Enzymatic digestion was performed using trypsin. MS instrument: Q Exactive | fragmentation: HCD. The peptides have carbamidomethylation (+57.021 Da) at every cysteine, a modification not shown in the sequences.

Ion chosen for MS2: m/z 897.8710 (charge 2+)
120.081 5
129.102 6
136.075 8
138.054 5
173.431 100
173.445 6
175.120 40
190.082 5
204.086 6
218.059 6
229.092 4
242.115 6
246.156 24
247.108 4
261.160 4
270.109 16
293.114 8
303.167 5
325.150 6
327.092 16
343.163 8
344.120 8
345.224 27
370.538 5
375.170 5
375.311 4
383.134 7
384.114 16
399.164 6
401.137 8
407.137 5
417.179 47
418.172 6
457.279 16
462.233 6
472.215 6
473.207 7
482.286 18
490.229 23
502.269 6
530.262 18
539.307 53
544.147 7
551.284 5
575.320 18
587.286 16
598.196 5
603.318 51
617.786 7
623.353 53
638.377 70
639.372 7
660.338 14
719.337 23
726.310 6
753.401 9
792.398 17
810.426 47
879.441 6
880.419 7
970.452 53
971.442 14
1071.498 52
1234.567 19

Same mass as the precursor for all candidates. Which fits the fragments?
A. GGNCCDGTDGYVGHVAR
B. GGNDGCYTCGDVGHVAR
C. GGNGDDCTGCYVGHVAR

GGNDGCYTCGDVGHVAR, candidate B. Number of matched b and y ions: 7 for A, 16 for B and 8 for C.

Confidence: very strong, 99%
Identified fragments: immonium Y 136.075 | y1+ 175.120 | int GC 218.059 | b3+ 229.092 | y2+ 246.156 | b4-NH3+ 327.092 | b4+ 344.120 | y3+ 345.224 | b5-H2O+ 383.134 | b5-NH3+ 384.114 | b5+ 401.137 | y4+ 482.286 | y5+ 539.307 | b6-NH3+ 544.147 | y11++ 617.786 | y6+ 638.377 | y13++ 726.310 | y7+ 753.401 | y8-H2O+ 792.398 | y8+ 810.426 | y9+ 970.452 | y10+ 1071.498 | y11+ 1234.567